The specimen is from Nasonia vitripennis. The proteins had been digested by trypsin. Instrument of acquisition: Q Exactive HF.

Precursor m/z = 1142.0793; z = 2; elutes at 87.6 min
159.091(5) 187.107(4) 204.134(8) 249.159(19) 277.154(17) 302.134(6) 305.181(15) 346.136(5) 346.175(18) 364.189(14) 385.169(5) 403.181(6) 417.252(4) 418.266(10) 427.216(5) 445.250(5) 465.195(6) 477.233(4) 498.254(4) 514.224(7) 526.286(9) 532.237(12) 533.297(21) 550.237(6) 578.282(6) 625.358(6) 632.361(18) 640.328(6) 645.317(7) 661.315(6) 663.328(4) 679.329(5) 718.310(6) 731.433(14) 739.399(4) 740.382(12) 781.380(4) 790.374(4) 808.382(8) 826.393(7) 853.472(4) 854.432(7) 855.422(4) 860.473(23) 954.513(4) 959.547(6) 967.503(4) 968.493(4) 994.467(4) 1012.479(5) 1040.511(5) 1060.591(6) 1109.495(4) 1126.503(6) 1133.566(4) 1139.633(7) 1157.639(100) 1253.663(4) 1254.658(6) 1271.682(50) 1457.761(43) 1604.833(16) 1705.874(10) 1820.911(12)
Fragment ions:
m/z 204.134: y(2)
m/z 305.181: y(3)
m/z 418.266: y(4)
m/z 533.297: y(5)
m/z 632.361: y(6)
m/z 731.433: y(7)
m/z 860.473: y(8)
m/z 959.547: y(9)
m/z 1060.591: y(10)
m/z 1157.639: y(11)
m/z 1271.682: y(12)
m/z 1457.761: y(13)
m/z 1604.833: y(14)
m/z 1705.874: y(15)
m/z 1820.911: y(16)
m/z 277.154: b(2)
m/z 364.189: b(3)
m/z 578.282: b(5)
m/z 679.329: b(6)
m/z 826.393: b(7)
m/z 1012.479: b(8)
m/z 187.107: y(2)-NH3
m/z 1139.633: y(11)-H2O
m/z 1253.663: y(12)-H2O
m/z 1254.658: y(12)-NH3
m/z 346.175: b(3)-H2O
m/z 445.250: b(4)-H2O
m/z 661.315: b(6)-H2O
m/z 808.382: b(7)-H2O
m/z 994.467: b(8)-H2O
m/z 1109.495: b(9)-NH3
m/z 249.159: a(2)
m/z 1133.566: precursor-NH3^2+
m/z 302.134: int SVD
m/z 403.181: int SVDT
m/z 427.216: int PTVE
m/z 465.195: int YSVD
m/z 526.286: int PTVEV
m/z 625.358: int PTVEVV
m/z 159.091: immonium W
Peptide candidates:
1) LYSVDTFWNPTVEVVDLTGK - 99%
PTMs: none
Elemental formula: C106H159N23O33
Calculated monoisotopic mass: 2282.1471 Da
Matched intensity: 80%
Bonds covered: 17 of 19
Order not shown by the fragments: L1-Y2, G19-K20